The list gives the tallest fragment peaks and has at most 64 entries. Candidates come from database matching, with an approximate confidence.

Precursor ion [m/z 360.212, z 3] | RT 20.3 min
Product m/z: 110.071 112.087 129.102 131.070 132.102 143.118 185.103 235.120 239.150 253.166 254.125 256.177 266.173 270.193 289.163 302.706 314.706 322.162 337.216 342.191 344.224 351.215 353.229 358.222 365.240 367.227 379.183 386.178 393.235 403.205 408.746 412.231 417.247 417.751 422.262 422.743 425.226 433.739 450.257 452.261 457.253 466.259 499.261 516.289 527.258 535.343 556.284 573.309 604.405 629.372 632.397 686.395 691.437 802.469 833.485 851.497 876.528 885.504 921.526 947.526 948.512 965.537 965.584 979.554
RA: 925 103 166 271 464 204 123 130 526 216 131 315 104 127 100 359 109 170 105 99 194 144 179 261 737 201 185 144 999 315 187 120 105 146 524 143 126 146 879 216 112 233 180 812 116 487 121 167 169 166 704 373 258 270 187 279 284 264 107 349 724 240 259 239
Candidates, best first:
* VRHGLNRNL - almost certain, 99%
Share of listed intensity explained: 45%
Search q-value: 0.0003
Source protein: Bifunctional 3'-phosphoadenosine 5'-phosphosulfate synthase 2 (PAPSS2, O95340)
Precursor neutral mass: 1077.614 Da
Peak identities:
ion	m/z
b3+	393.235
imm. H	110.071
b4+	450.257
y4+	516.289
a3+	365.240
b2-NH3+	239.150
a4+	422.262
y1+	132.102
y6+	686.395
b8+	947.526
b2+	256.177
y8+	979.554
b7+	833.485
y4-NH3+	499.261
y5+	629.372
y7++	412.231
b7++	417.247
imm. R-NH3	112.087

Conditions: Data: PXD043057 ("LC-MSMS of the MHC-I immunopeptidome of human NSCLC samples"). Biological source: Homo sapiens. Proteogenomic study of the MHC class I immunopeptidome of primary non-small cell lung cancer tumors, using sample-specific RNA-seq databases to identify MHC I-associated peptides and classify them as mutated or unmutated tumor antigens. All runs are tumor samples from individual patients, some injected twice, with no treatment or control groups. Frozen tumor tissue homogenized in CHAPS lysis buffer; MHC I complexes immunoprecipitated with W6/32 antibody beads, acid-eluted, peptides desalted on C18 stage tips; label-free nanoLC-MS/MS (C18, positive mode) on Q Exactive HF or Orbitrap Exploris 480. Digestion protocol: none (no protease).